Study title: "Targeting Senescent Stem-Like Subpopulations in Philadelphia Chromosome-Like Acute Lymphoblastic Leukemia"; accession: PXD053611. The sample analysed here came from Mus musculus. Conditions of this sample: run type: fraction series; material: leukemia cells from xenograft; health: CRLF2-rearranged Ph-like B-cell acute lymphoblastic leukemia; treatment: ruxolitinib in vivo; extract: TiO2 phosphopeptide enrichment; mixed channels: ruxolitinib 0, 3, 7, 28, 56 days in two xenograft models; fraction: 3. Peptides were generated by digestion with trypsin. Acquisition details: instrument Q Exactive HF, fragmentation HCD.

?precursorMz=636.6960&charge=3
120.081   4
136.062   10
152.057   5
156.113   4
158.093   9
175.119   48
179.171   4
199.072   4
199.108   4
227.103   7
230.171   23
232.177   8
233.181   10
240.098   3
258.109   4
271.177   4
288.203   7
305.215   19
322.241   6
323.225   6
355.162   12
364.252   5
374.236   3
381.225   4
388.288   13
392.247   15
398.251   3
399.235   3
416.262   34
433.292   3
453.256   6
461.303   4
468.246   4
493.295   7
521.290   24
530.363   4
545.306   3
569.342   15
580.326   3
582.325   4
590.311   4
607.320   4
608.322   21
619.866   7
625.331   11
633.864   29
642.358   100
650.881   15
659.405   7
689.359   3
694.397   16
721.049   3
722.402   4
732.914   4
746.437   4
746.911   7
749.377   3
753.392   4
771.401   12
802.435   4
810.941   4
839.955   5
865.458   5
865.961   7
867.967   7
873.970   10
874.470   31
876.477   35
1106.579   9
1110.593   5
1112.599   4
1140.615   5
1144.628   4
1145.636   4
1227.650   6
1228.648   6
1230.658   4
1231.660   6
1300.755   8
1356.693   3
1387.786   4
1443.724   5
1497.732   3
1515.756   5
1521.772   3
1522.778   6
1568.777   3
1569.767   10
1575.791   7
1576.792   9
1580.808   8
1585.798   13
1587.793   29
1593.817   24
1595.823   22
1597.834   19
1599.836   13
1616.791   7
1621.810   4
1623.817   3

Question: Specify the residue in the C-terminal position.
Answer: Arginine (R).

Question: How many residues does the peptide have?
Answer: Its length is 11 residues.

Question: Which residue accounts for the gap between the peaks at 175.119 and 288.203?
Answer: The spacing comes out at 113.084. That corresponds to leucine or isoleucine (L/I), residue mass 113.084.

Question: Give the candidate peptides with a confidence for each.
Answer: (tmtpro)-SESPK(tmtpro)EPEQLR
Certainty: 99%

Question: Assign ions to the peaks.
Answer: 642.358: y5; 175.119: y1; 416.262: y3; 633.864: b6 2+; 521.290: b2; 608.322: b3; 305.215: cleaved tag; 694.397: y9 2+; 650.881: y8 2+; 392.247: b1; 569.342: b5 2+; 355.162: internal PEQ; 771.401: y6; 625.331: y5-NH3; 158.093: y1-NH3; 1300.755: y8; 227.103: internal EP; 288.203: y2; 746.911: b8 2+; 659.405: internal PK(tmtpro)E; 493.295: a2; 364.252: a1; 468.246: internal PEQL; 590.311: b3-H2O; 199.108: internal EP-CO; 802.435: b9-NH3 2+; 810.941: b9 2+; 530.363: internal PK(tmtpro); 753.392: y6-H2O; 1387.786: y9; 271.177: y2-NH3; 746.437: internal ESPK(tmtpro); 258.109: internal EQ; 580.326: a3; 398.251: y3-H2O; 545.306: y4; 240.098: internal EQ-H2O; 399.235: y3-NH3